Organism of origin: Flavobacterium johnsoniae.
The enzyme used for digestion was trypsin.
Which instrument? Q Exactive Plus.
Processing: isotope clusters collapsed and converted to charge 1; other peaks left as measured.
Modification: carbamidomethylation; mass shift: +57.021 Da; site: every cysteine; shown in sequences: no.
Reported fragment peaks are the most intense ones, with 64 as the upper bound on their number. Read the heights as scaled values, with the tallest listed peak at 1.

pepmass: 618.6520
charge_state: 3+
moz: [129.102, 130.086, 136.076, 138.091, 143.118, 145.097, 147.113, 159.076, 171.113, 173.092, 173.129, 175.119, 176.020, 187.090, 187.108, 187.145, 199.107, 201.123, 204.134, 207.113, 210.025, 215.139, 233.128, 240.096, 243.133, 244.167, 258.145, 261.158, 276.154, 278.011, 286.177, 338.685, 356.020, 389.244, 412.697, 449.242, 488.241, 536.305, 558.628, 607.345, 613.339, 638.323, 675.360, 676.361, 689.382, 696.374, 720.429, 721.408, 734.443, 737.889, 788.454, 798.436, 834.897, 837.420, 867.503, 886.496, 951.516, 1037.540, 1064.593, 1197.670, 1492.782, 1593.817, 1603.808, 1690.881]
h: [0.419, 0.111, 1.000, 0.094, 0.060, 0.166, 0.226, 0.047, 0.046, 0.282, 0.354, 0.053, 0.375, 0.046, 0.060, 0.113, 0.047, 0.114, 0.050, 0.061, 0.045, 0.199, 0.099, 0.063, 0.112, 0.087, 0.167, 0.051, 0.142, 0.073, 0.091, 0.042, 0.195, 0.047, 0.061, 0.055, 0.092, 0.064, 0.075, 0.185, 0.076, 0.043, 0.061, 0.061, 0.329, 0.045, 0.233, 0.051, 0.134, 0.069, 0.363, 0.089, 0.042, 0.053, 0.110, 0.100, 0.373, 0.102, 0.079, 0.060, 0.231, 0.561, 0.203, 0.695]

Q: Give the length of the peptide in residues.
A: It contains 16 residues.

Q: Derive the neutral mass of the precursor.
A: Neutral mass = 3 × (m/z − 1.00728) = 1852.934 Da.

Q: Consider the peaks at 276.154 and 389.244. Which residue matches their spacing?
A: The distance between the peaks is 113.090, which fits the residue mass of leucine or isoleucine (L/I), 113.084.

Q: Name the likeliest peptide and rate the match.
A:
1) YPTTGHSDKFIAFIEK [confident, 99%]

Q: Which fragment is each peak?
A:
| m/z | ion |
|---|---|
| 129.102 | y1-H2O |
| 130.086 | y1-NH3 |
| 136.076 | Y immonium |
| 147.113 | y1 |
| 159.076 | internal-TG |
| 171.113 | internal-PT-CO |
| 199.107 | internal-PT |
| 215.139 | internal-IE-CO |
| 233.128 | a2 |
| 243.133 | internal-IE |
| 258.145 | y2-H2O |
| 261.158 | internal-FI |
| 276.154 | y2 |
| 389.244 | y3 |
| 536.305 | y4 |
| 607.345 | y5 |
| 696.374 | y12++ |
| 720.429 | y6 |
| 737.889 | y13-H2O++ |
| 837.420 | y15-NH3++ |
| 867.503 | y7 |
| 1197.670 | y10 |
| 1492.782 | y13 |
| 1593.817 | y14 |
| 1690.881 | y15 |